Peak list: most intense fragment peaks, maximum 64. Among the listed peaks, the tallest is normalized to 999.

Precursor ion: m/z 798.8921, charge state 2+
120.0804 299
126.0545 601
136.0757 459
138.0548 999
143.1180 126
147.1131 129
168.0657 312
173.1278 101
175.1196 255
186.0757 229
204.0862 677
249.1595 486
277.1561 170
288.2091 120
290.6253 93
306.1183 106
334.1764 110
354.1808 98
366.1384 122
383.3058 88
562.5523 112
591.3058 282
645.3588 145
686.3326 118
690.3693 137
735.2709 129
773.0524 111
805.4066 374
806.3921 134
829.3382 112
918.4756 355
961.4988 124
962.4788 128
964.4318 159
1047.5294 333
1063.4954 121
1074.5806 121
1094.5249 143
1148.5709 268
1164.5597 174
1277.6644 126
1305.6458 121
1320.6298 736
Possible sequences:
1. LYGDTELDVSSLER 99%
Modifications: none; Precursor mass error: +1.1 ppm; Intensity explained: 39%; Bond coverage: 9 of 13; From protein: Receptor-type tyrosine-protein phosphatase epsilon (Ptpre, B2GV87); Location: 395-408; Taxon: Rattus norvegicus; Observed mass: 1595.770 Da; Specificity: one end was not made by the enzyme; Residues whose order the peaks leave open: L1-Y2, S10-E13
Fragment annotation: 136.0757 imm Y, 175.1196 y1, 249.1595 a2, 277.1561 b2, 334.1764 b3, 591.3058 y5, 690.3693 y6, 805.4066 y7, 918.4756 y8, 1047.5294 y9, 1148.5709 y10, 1320.6298 y12

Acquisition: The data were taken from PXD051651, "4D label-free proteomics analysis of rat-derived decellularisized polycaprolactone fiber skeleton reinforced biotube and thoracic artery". This sample is of Rattus norvegicus origin. Sample conditions: material: decellularized polycaprolactone fiber reinforced biotube. Cleavage enzyme: trypsin. Fragmentation by HCD; spectra measured on Orbitrap Fusion.